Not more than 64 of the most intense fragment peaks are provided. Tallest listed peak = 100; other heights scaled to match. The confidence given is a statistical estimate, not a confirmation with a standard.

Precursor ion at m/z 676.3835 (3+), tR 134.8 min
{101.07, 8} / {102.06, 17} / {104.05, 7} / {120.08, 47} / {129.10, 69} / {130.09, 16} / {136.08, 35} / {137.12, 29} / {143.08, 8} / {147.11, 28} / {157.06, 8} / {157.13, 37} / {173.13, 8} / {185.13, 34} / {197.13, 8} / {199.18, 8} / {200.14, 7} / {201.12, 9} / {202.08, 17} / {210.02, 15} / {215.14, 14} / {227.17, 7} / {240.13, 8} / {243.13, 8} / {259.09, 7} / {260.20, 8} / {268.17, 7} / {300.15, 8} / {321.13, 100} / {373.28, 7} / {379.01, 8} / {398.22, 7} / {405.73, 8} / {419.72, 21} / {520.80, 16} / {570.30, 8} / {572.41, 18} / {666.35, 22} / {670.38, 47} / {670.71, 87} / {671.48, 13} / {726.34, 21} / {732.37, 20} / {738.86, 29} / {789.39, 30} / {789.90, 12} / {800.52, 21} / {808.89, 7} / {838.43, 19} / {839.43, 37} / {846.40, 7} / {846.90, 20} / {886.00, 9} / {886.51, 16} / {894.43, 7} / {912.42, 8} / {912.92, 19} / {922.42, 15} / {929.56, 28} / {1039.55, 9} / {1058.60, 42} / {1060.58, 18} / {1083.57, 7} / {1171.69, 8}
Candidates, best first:
1. QQKASAELIEEEVAKLLK	99%
Elemental formula: C89H155N23O30 | Error: -1.2 ppm | Matched intensity: 45% | From protein: Histidine--tRNA ligase, cytoplasmic (HARS1, P12081) | Position in protein: 23-40 | Taxon: Homo sapiens | Neutral mass: 2026.129 Da | Order taken from the database: K3-L8, A14-K15
Labelled peaks:
- 670.71: precursor-NH3+++
- 129.10: y1-H2O
- 670.38: precursor-H2O+++
- 1058.60: y9
- 839.43: b8-NH3
- 147.11: y1
- 929.56: y8
- 800.52: y7
- 419.72: b8-H2O++
- 726.34: b7-NH3
- 838.43: b8-H2O
- 572.41: y5
- 102.06: immonium E
- 520.80: y9-H2O++
- 130.09: y1-NH3
- 886.51: y16++ 13C
- 671.48: y6
- 886.00: y16++
- 300.15: internal EVA
- 1171.69: y10
- 101.07: a1
- 260.20: y2
- 373.28: y3

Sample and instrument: Sampled organism(s): Homo sapiens. Sample details: material: UPS1 protein standard spike-in; dose: 600 fmol UPS1; method: Q Exactive shotgun LC-MS/MS. Cleaved with trypsin. Tandem mass spectra were obtained by HCD.